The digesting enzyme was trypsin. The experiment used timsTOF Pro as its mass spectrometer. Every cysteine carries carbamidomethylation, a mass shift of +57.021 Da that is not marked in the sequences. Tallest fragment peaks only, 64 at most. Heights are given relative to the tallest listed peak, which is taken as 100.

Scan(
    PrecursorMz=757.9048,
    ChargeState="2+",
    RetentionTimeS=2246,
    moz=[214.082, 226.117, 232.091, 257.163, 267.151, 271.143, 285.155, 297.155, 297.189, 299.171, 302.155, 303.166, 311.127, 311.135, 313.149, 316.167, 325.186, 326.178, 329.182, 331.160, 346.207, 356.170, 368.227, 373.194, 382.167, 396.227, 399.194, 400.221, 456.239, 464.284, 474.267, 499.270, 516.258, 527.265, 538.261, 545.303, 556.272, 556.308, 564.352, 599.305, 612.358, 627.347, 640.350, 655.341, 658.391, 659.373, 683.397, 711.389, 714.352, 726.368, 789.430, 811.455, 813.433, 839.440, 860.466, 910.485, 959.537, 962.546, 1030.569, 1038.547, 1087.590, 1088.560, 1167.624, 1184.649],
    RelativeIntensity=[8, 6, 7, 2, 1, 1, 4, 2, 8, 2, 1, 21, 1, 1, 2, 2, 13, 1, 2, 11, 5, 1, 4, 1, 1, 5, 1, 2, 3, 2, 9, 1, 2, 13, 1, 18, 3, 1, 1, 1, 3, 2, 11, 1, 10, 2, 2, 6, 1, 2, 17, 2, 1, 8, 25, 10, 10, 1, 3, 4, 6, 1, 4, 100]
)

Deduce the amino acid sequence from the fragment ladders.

For precursor m/z 757.9048 and charge 2+: neutral mass 1513.795 Da.

The y ions, taken from the C-terminus, build up from water plus a proton (19.018):
y? 346.207: +327.189 = an unresolved gap
y? 474.267: +128.060 = Q
y? 545.303: +71.036 = A
y? 658.391: +113.088 = L/I
y? 789.430: +131.039 = M
y? 860.466: +71.036 = A
y? 959.537: +99.071 = V
y? 1030.569: +71.032 = A
y? 1087.590: +57.021 = G
y? 1184.649: +97.059 = P
Last y ion to whole peptide (MH+): 330.15 = an unresolved gap

The b-ion series, read from the N-terminus, with a start of 1.007 (one proton):
b? 232.091: +231.084 = maybe A + C(+57.02); order not shown
b? 331.160: +99.069 = V
b? 556.272: +225.112 = maybe P + Q; order not shown
b? 655.341: +99.069 = V
b? 726.368: +71.027 = A

Sequence with mass gaps: (231.084 Da)VPGAVAMLAQ(327.189 Da). Each L may be isoleucine.

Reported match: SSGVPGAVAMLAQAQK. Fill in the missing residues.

231.084 = SSG (calculated 231.086)
327.189 = AQK (calculated 327.191)
Total: 1513.792 Da calculated, 1513.795 Da from the precursor.

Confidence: firm, 99%
Explained peaks:
ion	m/z
b(3)-H2O+	214.08
int(PGA)	226.12
b(3)+	232.09
int(GAVA)	299.17
int(VAM)	302.16
a(4)+	303.17
b(4)-H2O+	313.15
int(AML)	316.17
int(VPGA)	325.19
y(3)-NH3+	329.18
b(4)+	331.16
y(3)+	346.21
int(PGAVA)	396.23
y(4)+	474.27
int(PGAVAM)	527.27
b(7)-H2O+	538.26
y(5)+	545.30
b(7)+	556.27
a(8)+	627.35
b(8)+	655.34
y(6)+	658.39
b(9)+	726.37
y(7)+	789.43
y(8)+	860.47
y(9)+	959.54
y(10)+	1030.57
y(11)+	1087.59
y(12)-NH3+	1167.62
y(12)+	1184.65